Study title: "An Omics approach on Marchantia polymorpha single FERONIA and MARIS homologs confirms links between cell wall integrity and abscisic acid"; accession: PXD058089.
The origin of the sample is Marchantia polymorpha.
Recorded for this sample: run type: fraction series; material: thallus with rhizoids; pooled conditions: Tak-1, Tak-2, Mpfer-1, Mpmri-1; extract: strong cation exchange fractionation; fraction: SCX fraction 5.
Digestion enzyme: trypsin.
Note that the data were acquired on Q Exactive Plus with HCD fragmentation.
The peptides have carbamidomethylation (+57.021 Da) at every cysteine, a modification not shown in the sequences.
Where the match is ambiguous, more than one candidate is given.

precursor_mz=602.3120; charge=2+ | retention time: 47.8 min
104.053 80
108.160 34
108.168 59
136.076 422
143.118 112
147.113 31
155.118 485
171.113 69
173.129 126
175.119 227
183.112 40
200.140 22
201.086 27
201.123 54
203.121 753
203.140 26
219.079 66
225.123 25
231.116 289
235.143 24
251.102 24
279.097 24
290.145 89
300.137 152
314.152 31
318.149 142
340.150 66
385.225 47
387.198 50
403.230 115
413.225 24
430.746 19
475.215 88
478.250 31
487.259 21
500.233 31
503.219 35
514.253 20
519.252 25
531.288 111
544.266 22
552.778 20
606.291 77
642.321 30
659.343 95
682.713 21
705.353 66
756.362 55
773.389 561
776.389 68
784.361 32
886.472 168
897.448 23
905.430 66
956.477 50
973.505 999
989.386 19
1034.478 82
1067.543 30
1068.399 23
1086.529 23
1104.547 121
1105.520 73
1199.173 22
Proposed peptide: VMSINQQIDR (0.99)
Modified residues: none
Precursor mass error: +1.4 ppm
Protein match: Malic enzyme (AXG93_473s1040, A0A176W3M0)
Neutral mass: 1202.609 Da
Fragment assignments: Imm-M 104.05, SI-CO internal 173.13, y1 175.12, SI-H2O internal 183.11, SI internal 201.12, a2 203.12, MS internal 219.08, b2 231.12, y2 290.15, b3-H2O 300.14, b3 318.15, y6^2 387.20, y3 403.23, b4-H2O 413.23, y8-H2O^2 478.25, y8^2 487.26, y4 531.29, y9-NH3^2 544.27, y9^2 552.78, y5-NH3 642.32, y5 659.34, y6-NH3 756.36, y6 773.39, b7-NH3 784.36, y7 886.47, b8-NH3 897.45, y8-NH3 956.48, y8 973.51, y9-H2O 1086.53, y9 1104.55